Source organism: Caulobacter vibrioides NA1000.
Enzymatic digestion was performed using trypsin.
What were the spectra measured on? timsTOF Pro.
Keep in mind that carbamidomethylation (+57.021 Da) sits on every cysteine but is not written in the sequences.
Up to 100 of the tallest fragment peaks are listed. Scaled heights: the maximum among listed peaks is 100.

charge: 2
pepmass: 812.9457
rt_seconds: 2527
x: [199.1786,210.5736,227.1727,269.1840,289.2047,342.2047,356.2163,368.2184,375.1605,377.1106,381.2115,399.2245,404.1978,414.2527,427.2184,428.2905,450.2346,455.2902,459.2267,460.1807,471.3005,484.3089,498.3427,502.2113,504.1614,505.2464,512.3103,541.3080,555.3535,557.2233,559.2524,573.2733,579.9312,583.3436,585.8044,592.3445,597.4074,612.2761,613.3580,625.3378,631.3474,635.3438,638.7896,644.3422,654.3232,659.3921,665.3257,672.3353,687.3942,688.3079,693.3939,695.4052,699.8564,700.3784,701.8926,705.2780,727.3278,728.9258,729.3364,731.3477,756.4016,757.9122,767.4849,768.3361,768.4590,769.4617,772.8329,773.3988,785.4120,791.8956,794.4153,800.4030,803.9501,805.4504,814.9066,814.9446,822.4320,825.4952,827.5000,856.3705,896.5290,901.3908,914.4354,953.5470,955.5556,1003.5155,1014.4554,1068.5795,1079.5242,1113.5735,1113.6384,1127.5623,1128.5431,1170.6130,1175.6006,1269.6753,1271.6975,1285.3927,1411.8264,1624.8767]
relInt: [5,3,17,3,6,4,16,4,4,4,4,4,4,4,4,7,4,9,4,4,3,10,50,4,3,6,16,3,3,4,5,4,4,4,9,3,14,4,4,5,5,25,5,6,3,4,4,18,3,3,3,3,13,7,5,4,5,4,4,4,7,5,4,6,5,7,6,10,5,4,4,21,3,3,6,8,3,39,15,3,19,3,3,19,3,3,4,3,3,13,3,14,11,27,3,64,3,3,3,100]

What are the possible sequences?
ILEVGCGAGGNVPLLR
P(correct): 99%

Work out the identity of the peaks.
{"199.1786": "a2", "227.1727": "b2", "356.2163": "b3", "399.2245": "int. LEVG", "455.2902": "b4", "484.3089": "a5", "498.3427": "y4", "512.3103": "b5", "585.8044": "y12++", "597.4074": "y5", "635.3438": "y13++", "644.3422": "a6", "654.3232": "b6-H2O", "672.3353": "b6", "699.8564": "y14++", "756.4016": "y15++", "768.4590": "y7", "800.4030": "b8", "803.9501": "precursor-H2O++", "825.4952": "y8", "896.5290": "y9", "914.4354": "b10", "953.5470": "y10", "1113.5735": "y11", "1127.5623": "b12", "1170.6130": "y12", "1269.6753": "y13", "1624.8767": "precursor"}

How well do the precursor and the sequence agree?
The error is +0.1 ppm, given a calculated m/z of 812.9456.

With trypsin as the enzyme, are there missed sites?
Missed sites: 0.

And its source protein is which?
Methyltransferase (CCNA_02985, A0A0H3CAG4), residues 41 to 56.